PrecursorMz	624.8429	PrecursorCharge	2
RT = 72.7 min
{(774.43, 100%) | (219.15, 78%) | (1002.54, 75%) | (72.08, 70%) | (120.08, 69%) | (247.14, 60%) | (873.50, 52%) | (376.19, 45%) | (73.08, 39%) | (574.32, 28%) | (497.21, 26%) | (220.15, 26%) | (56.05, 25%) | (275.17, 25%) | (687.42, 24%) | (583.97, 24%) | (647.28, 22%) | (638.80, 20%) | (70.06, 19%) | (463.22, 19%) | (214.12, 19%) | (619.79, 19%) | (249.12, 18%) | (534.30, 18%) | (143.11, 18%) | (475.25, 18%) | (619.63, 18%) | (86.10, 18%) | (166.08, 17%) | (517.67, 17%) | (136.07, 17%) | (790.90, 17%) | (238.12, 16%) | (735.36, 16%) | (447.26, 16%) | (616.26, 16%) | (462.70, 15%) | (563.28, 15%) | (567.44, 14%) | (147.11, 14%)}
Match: VFEVSLADLQK
Match probability: 99%
Mods: none
Formula: C57H93N13O18
Matched intensity: 60%
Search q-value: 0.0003
From protein: Small ribosomal subunit protein eS1 (L484_006165, W9QKG7)
Position in protein: 65-75
Observed mass: 1247.671 Da
Ion assignments:
{(774.43, 100%) = y7 | (219.15, 78%) = a2 | (1002.54, 75%) = y9 | (72.08, 70%) = V immonium | (120.08, 69%) = F immonium | (247.14, 60%) = b2 | (873.50, 52%) = y8 | (376.19, 45%) = b3 | (73.08, 39%) = n/a | (574.32, 28%) = y5 | (497.21, 26%) = n/a | (220.15, 26%) = n/a | (56.05, 25%) = n/a | (275.17, 25%) = y2 | (687.42, 24%) = y6 | (583.97, 24%) = n/a | (647.28, 22%) = n/a | (638.80, 20%) = n/a | (70.06, 19%) = n/a | (463.22, 19%) = int(FEVS) | (214.12, 19%) = n/a | (619.79, 19%) = n/a | (249.12, 18%) = n/a | (534.30, 18%) = n/a | (143.11, 18%) = n/a | (475.25, 18%) = b4 | (619.63, 18%) = n/a | (86.10, 18%) = L/I immonium | (166.08, 17%) = n/a | (517.67, 17%) = n/a | (136.07, 17%) = n/a | (790.90, 17%) = n/a | (238.12, 16%) = n/a | (735.36, 16%) = n/a | (447.26, 16%) = a4 | (616.26, 16%) = n/a | (462.70, 15%) = n/a | (563.28, 15%) = n/a | (567.44, 14%) = n/a | (147.11, 14%) = y1}

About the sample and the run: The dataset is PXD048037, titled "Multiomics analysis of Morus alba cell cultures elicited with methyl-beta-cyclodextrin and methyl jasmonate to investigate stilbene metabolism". Sample from Morus alba. Sample details: material: suspension culture cells; extract: total protein, phenol extraction, tryptic digest. The digesting enzyme was trypsin. MS instrument: 6550 iFunnel Q-TOF LC/MS | fragmentation: CID.